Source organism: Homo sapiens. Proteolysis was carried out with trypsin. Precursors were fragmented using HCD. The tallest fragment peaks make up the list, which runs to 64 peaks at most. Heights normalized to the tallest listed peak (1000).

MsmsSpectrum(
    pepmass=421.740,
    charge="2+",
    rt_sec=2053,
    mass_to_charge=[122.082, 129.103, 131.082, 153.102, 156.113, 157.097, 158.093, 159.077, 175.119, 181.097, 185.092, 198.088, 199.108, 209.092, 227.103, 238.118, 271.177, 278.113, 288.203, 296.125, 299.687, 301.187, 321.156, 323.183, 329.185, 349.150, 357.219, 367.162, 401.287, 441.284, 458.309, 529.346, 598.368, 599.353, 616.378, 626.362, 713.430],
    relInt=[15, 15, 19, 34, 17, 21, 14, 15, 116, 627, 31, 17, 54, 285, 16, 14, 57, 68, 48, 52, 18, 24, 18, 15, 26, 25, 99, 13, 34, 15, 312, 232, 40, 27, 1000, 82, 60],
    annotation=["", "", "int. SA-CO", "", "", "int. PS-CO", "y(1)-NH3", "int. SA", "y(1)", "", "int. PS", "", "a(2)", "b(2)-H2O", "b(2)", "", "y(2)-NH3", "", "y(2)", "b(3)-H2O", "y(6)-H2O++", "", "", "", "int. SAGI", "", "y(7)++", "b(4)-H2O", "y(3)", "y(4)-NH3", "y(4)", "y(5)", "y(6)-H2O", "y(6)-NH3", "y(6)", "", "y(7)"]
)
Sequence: (ac)-SPSAGILR
Posterior probability: 99%
Formula: C36H63N11O12 | Calculated mass: 841.4658 Da | From protein: Cell division cycle-associated protein 3 (CDCA3, Q99618) | Location: 29-36 | Organism: Homo sapiens | Residues the ladder does not order: none